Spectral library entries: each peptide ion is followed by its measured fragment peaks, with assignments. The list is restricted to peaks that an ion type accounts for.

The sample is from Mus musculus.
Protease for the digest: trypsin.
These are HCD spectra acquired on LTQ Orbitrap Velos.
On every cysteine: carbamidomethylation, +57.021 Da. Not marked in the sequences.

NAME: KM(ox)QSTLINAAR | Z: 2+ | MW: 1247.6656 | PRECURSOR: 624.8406
m/z, I, label
101.108, 9, a1
175.119, 38, y1
212.140, 38, b2-CH4SO
431.236, 22, y4
544.318, 28, y5
592.841, 100, p-CH4SO++
616.328, 9, p-NH3++
657.401, 22, y6
758.450, 27, y7
827.470, 10, y8-H2O
845.480, 48, y8
956.522, 21, y9-NH3
973.545, 78, y9
1056.574, 64, y10-CH4SO
1120.576, 11, y10
$$$$
Confidence in the match: 0.99

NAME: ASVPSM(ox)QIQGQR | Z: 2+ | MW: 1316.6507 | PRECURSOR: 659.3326
m/z, I, label
157.098, 6, int. PS-CO
158.093, 6, y1-NH3
159.077, 6, b2
175.119, 50, y1
185.093, 20, int. PS
240.135, 29, b3-H2O
360.198, 34, y3
460.188, 9, int. PSM(ox)Q
488.258, 38, y4
498.768, 41, y9-CH4SO++
522.256, 9, y9-NH3++
530.765, 100, y9++
580.303, 8, y10++
601.341, 19, y5
729.402, 24, y6
899.465, 21, y8-CH4SO
963.474, 20, y8
996.523, 68, y9-CH4SO
1060.517, 39, y9
$$$$
Confidence in the match: 0.99

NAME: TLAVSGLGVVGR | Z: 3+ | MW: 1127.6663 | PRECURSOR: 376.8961
m/z, I, label
158.092, 15, y1-NH3
175.119, 32, y1
187.144, 56, a2
215.114, 16, y2-NH3
215.139, 18, b2
232.140, 34, y2
286.176, 12, b3
314.183, 10, y3-NH3
331.209, 100, y3
430.281, 12, y4
487.299, 79, y5
744.436, 20, y8
$$$$
Confidence in the match: 0.99